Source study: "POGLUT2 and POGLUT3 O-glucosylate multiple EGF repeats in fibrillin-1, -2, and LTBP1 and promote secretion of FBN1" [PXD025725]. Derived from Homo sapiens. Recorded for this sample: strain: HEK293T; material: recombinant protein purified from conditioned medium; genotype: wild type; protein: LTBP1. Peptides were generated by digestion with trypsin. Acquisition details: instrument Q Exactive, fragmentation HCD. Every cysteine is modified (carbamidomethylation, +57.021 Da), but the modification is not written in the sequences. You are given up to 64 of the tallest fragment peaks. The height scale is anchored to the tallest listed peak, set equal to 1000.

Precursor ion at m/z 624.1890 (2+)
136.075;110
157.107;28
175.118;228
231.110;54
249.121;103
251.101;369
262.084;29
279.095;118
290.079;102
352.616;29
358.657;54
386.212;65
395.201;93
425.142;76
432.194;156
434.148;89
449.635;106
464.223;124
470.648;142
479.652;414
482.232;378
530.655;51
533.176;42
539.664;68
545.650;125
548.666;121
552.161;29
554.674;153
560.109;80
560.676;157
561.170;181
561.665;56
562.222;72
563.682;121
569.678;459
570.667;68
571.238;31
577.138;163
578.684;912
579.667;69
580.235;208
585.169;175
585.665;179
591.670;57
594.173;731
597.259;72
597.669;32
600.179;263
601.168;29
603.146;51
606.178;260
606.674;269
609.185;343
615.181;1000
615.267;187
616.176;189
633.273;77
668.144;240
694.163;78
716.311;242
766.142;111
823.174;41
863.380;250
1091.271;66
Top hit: CEYCDSGYR with a calcium ion in place of two protons (+37.947 Da) (unlocalised) - probable, 90%
Protein match: Latent-transforming growth factor beta-binding protein 1 (LTBP1, Q14766)
Annotation:
y1: 175.118
y3: 395.201
y4: 482.232
y7++: 479.652
b2: 290.079
b5: 766.142
y1-H2O: 157.107
y4-H2O: 464.223
y7-H2O++: 470.648
a2: 262.084
a3: 425.142
parent-H2O++: 615.181
imm. Y: 136.075